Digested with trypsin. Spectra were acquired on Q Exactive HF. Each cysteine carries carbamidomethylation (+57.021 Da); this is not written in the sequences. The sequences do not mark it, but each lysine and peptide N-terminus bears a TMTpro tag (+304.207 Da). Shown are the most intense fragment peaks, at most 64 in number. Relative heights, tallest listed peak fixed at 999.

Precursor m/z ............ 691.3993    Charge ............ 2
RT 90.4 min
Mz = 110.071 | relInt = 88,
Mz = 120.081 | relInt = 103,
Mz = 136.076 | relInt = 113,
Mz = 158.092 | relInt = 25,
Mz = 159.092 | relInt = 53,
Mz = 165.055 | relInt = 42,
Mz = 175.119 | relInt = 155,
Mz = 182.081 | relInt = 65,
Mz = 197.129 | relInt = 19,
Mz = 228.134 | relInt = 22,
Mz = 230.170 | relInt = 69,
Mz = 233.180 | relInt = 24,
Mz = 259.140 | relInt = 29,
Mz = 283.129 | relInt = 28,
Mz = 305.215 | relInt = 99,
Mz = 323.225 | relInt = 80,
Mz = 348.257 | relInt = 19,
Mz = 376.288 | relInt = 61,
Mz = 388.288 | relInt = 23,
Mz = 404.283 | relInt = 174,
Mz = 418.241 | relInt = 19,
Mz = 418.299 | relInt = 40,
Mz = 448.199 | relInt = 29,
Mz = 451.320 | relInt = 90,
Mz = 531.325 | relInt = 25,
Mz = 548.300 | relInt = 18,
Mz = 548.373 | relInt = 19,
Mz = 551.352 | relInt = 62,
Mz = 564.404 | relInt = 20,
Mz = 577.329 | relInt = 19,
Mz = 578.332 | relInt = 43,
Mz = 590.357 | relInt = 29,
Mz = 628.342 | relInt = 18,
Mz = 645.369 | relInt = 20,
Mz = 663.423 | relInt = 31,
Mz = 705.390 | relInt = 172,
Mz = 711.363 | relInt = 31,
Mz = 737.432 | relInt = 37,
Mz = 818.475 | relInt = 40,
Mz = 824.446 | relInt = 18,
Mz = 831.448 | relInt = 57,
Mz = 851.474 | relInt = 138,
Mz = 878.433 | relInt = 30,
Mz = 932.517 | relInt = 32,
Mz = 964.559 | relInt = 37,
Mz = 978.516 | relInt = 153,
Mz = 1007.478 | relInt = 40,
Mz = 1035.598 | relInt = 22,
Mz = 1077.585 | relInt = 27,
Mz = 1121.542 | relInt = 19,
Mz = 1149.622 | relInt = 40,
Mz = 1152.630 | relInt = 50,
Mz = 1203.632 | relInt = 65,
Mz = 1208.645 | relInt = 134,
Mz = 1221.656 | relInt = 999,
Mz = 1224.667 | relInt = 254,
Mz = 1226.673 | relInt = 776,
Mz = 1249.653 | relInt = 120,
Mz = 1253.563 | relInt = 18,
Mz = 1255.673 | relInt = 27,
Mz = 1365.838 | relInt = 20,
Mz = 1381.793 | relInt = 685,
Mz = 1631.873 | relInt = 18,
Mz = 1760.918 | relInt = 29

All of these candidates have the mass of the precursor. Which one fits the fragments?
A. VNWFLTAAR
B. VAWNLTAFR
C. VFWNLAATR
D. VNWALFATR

The answer is C. b and y ions matched in the spectrum: 7 for A, 3 for B, 12 for C and 4 for D.

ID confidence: confident, 99%
Labelled peaks: 120.081: Imm-F, 158.092: y1-NH3, 159.092: Imm-W, 175.119: y1, 259.140: y2-NH3, 305.215: whole tag, 376.288: a1, 404.283: b1, 418.241: y4, 448.199: internal FWN, 531.325: y5, 551.352: b2, 628.342: y6-NH3, 645.369: y6, 737.432: b3, 831.448: y7, 851.474: b4, 964.559: b5, 978.516: y8, 1035.598: b6, 1381.793: precursor